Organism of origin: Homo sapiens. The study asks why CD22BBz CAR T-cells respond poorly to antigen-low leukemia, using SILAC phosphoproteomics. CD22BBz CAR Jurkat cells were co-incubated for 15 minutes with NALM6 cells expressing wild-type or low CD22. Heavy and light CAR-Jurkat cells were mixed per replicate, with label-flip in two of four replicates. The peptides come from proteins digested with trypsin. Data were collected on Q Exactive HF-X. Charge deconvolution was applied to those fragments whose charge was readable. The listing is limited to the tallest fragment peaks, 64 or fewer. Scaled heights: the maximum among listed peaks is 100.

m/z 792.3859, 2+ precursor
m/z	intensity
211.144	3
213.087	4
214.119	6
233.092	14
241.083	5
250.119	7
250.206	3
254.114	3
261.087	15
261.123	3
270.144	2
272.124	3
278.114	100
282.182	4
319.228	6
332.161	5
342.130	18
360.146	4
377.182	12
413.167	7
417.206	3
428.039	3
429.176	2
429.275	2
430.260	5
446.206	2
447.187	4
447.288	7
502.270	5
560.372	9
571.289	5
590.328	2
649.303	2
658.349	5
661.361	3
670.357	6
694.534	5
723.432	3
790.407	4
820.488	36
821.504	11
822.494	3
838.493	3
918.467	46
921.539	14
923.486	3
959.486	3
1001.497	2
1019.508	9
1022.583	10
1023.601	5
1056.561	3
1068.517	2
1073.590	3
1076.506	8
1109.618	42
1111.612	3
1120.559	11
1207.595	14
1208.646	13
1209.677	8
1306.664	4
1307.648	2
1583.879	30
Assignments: 250.206 y2, 417.206 y3, 658.349 y5, 918.467 y7, 1019.508 y8, 1120.559 y9, 1207.595 y10, 1306.664 y11, 278.114 b2, 377.182 b3, 319.228 y3-H3PO4, 447.288 y4-H3PO4, 560.372 y5-H3PO4, 723.432 y6-H3PO4, 820.488 y7-H3PO4, 921.539 y8-H3PO4, 1001.497 y8-H2O, 1022.583 y9-H3PO4, 1109.618 y10-H3PO4, 261.087 b2-NH3, 446.206 b4-H2O, 447.187 b4-NH3, 250.119 a2, 214.119 NV internal, 261.123 PY internal, 502.270 PYLQ internal
Top candidate: YNVSTTPYLQS[Phospho]VK[Label:2H(4)]
Confidence in the match: 0.99
Formula: C68H103[2H]4N16O25P | Theoretical neutral mass: 1582.7582 Da | Precursor mass error: -0.6 ppm | Share of listed intensity explained: 64% | Cleavages seen: 8 of 12 | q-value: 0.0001 | Protein match: Cytoskeleton-associated protein 2 (CKAP2, Q8WWK9) | Observed mass: 1582.757 Da | Order not fixed by the main ion series: Y1-N2, P7-Y8, L9-Q10, V12-K13